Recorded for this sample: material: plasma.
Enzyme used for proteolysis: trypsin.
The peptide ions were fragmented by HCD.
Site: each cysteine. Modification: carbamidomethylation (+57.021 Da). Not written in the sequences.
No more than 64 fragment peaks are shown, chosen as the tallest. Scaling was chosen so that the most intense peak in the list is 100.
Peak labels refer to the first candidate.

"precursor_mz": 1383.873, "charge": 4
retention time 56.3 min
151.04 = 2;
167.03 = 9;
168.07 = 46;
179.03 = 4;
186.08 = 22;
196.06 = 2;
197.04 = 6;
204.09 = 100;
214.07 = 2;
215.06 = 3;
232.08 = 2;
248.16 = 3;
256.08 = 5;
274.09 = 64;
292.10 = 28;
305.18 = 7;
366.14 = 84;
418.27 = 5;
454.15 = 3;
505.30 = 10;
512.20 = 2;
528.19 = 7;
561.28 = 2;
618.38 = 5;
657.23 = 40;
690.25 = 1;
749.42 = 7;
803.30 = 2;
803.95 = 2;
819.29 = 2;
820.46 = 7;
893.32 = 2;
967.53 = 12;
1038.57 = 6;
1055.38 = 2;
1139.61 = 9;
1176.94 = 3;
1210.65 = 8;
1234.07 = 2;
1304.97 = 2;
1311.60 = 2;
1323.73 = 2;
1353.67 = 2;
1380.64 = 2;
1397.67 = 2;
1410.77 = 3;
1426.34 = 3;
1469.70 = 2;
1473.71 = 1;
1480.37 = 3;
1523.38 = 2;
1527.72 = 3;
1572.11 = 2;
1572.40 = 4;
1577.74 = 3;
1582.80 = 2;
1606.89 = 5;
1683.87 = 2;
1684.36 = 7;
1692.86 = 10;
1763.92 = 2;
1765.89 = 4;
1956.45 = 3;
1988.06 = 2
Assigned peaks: 248.16: y2; 305.18: y3; 418.27: y4; 505.30: y5; 618.38: y6; 749.42: y7; 820.46: y8; 967.53: y9; 1038.57: y10; 1139.61: y11; 1210.65: y12; 1323.73: y13; 1410.77: y14; 1606.89: y16; 803.95: y16^2+; 1988.06: y19; 561.28: b5-17; 168.07: HexNAc-2H2O oxonium; 186.08: HexNAc-H2O oxonium; 204.09: HexNAc oxonium; 274.09: NeuAc-H2O oxonium; 292.10: NeuAc oxonium; 366.14: HexHexNAc oxonium; 512.20: HexHexNAcFuc oxonium; 528.19: Hex2HexNAc oxonium; 657.23: HexHexNAcNeuAc oxonium; 1692.86: Y1^2+; 1765.89: Y1+Fuc^2+; 1956.45: Y4^2+
Candidate sequences: {"QLAHQSN[Glycan:HexNAc4Hex5Fuc1NeuAc2]STNIFFSPVSIATAFAMLSLGTK": "90%"}
Calculated monoisotopic mass: 5531.4581 Da